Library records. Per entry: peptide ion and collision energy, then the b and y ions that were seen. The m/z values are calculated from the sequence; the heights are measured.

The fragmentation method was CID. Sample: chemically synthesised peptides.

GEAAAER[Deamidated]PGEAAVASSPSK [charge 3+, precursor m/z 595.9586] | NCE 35
187.071	50	b2
234.145	20	y2
258.108	70	b3
329.146	70	b4
331.198	110	y3
338.187	140	y7²⁺
343.659	10	b7²⁺
373.706	20	y8²⁺
400.183	100	b5
409.224	30	y9²⁺
418.230	450	y4
420.696	50	b9²⁺
473.746	20	y10²⁺
485.217	80	b10²⁺
502.256	80	y11²⁺
505.262	559	y5
520.736	260	b11²⁺
529.225	360	b6
550.783	370	y12²⁺
556.254	490	b12²⁺
576.299	999	y6
605.789	330	b13²⁺
629.325	450	y13²⁺
641.307	450	b14²⁺
675.367	589	y7
684.823	340	b15²⁺
686.310	200	b7
693.847	170	y14²⁺
728.339	60	b16²⁺
729.365	280	y15²⁺
746.404	140	y8
764.884	70	y16²⁺
776.866	50	b17²⁺
783.363	50	b8
800.402	170	y17²⁺
817.441	60	y9
820.382	60	b18²⁺
840.385	30	b9
864.924	10	y18²⁺
969.427	50	b10
1003.505	10	y11
1040.464	80	b11
1100.558	20	y12
1111.501	220	b12

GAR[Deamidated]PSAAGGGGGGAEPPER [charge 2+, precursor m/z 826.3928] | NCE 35
286.151	60	b3
401.214	20	y3
498.267	999	y4
541.273	20	b6
612.310	40	b7
626.289	30	b16²⁺
627.310	90	y5
669.331	20	b8
674.816	30	b17²⁺
683.821	959	y16²⁺
698.347	20	y6
726.353	10	b9
755.368	50	y7
762.363	160	y17²⁺
783.374	20	b10
812.390	30	y8
869.411	90	y9
897.417	20	b12
926.433	60	y10
983.454	90	y11
1025.476	40	b14
1040.476	310	y12
1111.513	300	y13
1154.518	579	b15
1182.550	50	y14
1251.571	10	b16
1269.582	20	y15
1348.624	10	b17
1366.635	559	y16
1477.667	20	b18

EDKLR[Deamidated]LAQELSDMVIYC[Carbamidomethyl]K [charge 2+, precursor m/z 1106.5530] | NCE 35
307.143	10	y2
373.172	40	b3
470.207	829	y3
486.256	130	b4
583.291	849	y4
643.341	30	b5
682.359	100	y5
693.326	30	y11²⁺
756.425	80	b6
765.877	150	b13²⁺
785.386	40	y13²⁺
813.400	759	y6
815.411	110	b14²⁺
827.462	50	b7
920.471	110	y15²⁺
928.427	270	y7
953.485	10	b16²⁺
955.521	110	b8
984.518	470	y16²⁺
1015.459	719	y8
1033.500	130	b17²⁺
1042.032	220	y17²⁺
1084.563	250	b9
1128.543	410	y9
1197.647	110	b10
1257.585	400	y10
1284.679	80	b11
1385.644	470	y11
1399.706	190	b12
1456.681	699	y12
1530.747	60	b13
1569.765	999	y13
1629.815	220	b14
1726.850	340	y14
1742.899	150	b15
1839.934	50	y15
1905.963	70	b16

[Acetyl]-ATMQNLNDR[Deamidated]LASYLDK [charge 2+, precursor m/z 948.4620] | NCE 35
346.143	10	b3
375.224	280	y3
483.766	30	y8²⁺
538.287	410	y4
588.245	170	b5
625.319	999	y5
696.356	619	y6
701.329	360	b6
711.865	50	y12²⁺
775.894	170	y13²⁺
809.440	500	y7
815.372	40	b7
841.414	160	y14²⁺
875.409	110	b15²⁺
891.938	410	y15²⁺
930.399	879	b8
966.525	150	y8
1081.552	140	y9
1087.484	140	b9
1195.595	300	y10
1200.568	270	b10
1271.605	709	b11
1308.679	300	y11
1358.637	30	b12
1422.722	519	y12
1550.781	20	y13
1634.784	150	b14
1749.811	70	b15